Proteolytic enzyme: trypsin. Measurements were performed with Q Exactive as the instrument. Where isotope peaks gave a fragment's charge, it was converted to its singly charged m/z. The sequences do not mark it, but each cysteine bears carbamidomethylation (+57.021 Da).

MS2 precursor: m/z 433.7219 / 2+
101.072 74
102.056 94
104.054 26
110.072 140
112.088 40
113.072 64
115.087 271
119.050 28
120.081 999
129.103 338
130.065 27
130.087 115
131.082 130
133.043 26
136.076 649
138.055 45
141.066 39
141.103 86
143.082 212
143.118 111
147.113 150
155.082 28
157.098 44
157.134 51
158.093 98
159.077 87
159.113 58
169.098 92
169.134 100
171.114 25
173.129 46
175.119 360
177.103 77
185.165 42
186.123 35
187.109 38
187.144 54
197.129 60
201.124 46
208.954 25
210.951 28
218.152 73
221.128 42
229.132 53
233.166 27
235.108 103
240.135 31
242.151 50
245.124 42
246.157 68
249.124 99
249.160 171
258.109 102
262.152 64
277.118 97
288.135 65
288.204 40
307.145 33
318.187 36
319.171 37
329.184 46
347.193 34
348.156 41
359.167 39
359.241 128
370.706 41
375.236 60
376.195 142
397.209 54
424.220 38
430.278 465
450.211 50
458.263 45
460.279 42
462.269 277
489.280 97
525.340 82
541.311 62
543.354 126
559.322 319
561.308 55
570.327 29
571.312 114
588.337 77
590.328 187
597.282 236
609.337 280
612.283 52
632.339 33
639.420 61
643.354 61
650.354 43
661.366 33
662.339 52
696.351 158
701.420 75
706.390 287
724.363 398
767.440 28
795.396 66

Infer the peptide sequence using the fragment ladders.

In neutral form, the 2+ precursor at m/z 433.7219 has a mass of 865.429 Da.

y ladder, starting at 19.018 for water plus a proton, read from the C-terminus:
y1 175.119: +156.101 = R
y2 262.152: +87.033 = S
y3 375.236: +113.084 = L/I
y4 462.269: +87.033 = S
y5 609.337: +147.068 = F
y6 724.363: +115.026 = D
y7 795.396: +71.033 = A
The gap from the last y ion to the whole peptide (MH+) is 71.04, which corresponds to A

The b series goes from the N-terminus, and its starting value is a proton (1.007):
b2 143.082: +142.075 = tentatively A + A
b3 258.109: +115.027 = D

The matched peptide is AADFSISR, calculated mass 865.429 Da. Telling L from I takes more than these masses.

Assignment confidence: 0.99
Annotation: y1 (175.119), y2 (262.152), y3 (375.236), y4 (462.269), y5 (609.337), y6 (724.363), y7 (795.396), b2 (143.082), b3 (258.109), y1-NH3 (158.093), y2-NH3 (245.124), a2 (115.087), imm(R-NH3) (112.088), imm(F) (120.081)